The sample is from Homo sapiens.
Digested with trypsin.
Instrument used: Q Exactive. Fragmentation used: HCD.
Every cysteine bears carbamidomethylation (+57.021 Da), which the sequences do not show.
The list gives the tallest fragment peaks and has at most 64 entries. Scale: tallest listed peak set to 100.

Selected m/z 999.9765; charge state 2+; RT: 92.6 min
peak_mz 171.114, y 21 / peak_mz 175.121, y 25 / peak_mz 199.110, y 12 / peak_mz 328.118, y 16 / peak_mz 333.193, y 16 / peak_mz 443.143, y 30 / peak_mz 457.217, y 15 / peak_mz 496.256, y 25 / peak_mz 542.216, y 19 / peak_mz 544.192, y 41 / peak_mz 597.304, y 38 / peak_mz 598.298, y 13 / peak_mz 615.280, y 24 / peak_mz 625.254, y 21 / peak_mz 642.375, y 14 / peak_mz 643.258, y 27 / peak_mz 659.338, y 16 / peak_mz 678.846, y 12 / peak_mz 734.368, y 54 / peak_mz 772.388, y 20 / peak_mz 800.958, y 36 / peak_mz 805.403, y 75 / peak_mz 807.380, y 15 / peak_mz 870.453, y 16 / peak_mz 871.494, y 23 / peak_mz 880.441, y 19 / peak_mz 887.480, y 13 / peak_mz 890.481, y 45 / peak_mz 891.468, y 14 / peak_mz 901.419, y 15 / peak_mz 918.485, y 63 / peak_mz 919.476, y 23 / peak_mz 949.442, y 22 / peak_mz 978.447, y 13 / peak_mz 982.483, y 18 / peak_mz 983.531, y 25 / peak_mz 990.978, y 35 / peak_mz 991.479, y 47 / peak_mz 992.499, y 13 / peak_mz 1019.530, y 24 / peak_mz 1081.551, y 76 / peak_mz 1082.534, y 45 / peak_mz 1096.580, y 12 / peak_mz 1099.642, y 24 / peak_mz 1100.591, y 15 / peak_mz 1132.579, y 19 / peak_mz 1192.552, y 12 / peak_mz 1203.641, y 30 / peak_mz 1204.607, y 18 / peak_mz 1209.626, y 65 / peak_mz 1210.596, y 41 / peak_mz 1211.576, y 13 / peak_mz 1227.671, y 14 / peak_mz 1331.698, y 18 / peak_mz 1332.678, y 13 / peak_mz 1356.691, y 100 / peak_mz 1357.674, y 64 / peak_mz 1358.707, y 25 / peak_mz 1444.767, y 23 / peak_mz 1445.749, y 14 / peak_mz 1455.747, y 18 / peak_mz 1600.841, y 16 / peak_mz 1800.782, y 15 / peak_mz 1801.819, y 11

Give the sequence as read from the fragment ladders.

Given a precursor m/z of 999.9765 and a charge of 2+, the neutral mass equals 1997.938 Da.

y ladder, starting at 19.018 for water plus a proton, read from the C-terminus:
y1 175.121: +156.103 = R
y3 333.193: +158.072 = possibly A + S, or G + T
y4 496.256: +163.063 = Y
y5 597.304: +101.048 = T
y6 734.368: +137.064 = H
y7 805.403: +71.035 = A
y8 918.485: +113.082 = L/I
y9 1081.551: +163.066 = Y
y10 1209.626: +128.075 = Q
y11 1356.691: +147.065 = F
y12 1455.747: +99.056 = V
Remaining mass between the last y ion and MH+: 543.20 = residues left unassigned

The b series is read from the N-terminus and starts from a proton (1.007):
b2 199.110: +198.103 = possibly P + T
b? 544.192: +345.082 = residues left unassigned
b? 643.258: +99.066 = V

The steps fix <gap 198.103><gap 345.082>VFQYLAHTY<gap 158.072>R, where a mass stands for residues that they leave open. Read L as L or I.

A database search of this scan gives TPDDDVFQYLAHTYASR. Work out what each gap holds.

Gap 198.103 -> TP (198.100)
Gap 345.082 -> DDD (345.081)
Gap 158.072 -> AS (158.069)
Calculated mass 1997.912 Da; observed 1997.938 Da.

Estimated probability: 99%
Explained peaks: 1356.69 y11 | 1081.55 y9 | 805.40 y7 | 1209.63 y10 | 918.49 y8 | 734.37 y6 | 991.48 p-NH3 2+ | 544.19 b5 | 597.30 y5 | 990.98 p-H2O 2+ | 443.14 internal PDDD | 643.26 b6 | 175.12 y1 | 496.26 y4 | 949.44 y16 2+ | 171.11 a2 | 625.25 b6-H2O | 542.22 internal PDDDV | 1455.75 y12 | 328.12 internal PDD | 333.19 y3 | 199.11 b2 | 678.85 y11 2+